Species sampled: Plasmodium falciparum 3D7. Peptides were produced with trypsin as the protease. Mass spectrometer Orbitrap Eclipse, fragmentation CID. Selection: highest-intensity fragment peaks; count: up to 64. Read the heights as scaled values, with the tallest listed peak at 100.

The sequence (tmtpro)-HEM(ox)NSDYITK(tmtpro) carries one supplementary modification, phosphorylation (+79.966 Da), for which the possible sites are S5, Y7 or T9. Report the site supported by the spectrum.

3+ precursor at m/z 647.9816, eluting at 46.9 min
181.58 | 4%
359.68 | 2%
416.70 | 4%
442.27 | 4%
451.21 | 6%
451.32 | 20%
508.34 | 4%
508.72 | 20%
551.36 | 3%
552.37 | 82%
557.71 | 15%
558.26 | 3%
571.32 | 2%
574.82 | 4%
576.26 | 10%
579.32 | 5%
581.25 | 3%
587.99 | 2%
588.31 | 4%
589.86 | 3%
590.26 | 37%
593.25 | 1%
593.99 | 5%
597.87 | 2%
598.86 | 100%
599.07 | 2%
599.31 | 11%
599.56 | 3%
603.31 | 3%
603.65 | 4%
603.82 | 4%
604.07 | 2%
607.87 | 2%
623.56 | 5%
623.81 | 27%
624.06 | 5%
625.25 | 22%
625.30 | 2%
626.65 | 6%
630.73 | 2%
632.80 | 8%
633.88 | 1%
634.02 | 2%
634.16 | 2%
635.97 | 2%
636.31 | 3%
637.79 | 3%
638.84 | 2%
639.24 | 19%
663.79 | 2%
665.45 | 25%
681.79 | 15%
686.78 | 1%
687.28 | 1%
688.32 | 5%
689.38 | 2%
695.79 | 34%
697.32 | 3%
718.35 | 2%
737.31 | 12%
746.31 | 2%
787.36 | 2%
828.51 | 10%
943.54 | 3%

The site is S5: (tmtpro)-HEM(ox)NS(ph)DYITK(tmtpro). The evidence from b6 2+ at 557.71, y4 at 828.51 and y5 at 943.54 fits S5 and not Y7. There is a fit between y2 at 552.37, y3 at 665.45 and b8 2+ at 695.79 and S5, and none between y2 at 552.37, y3 at 665.45 and b8 2+ at 695.79 and T9.

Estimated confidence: 0.99
Labelled peaks: b3 2+ = 359.68, b4 2+ = 416.70, b1 = 442.27, b5-H3PO4 2+ = 451.21, y1 = 451.32, b6-H3PO4 2+ = 508.72, y2 = 552.37, b6 2+ = 557.71, b2 = 571.32, b7-H3PO4 2+ = 590.26, prec-CH4SO 3+ = 626.65, b7-NH3 2+ = 630.73, b7 2+ = 639.24, y3 = 665.45, b8-H2O 2+ = 686.78, b8-NH3 2+ = 687.28, b8 2+ = 695.79, b9-H3PO4 2+ = 697.32, b3 = 718.35, b9-H2O 2+ = 737.31, b9 2+ = 746.31, y4 = 828.51, y5 = 943.54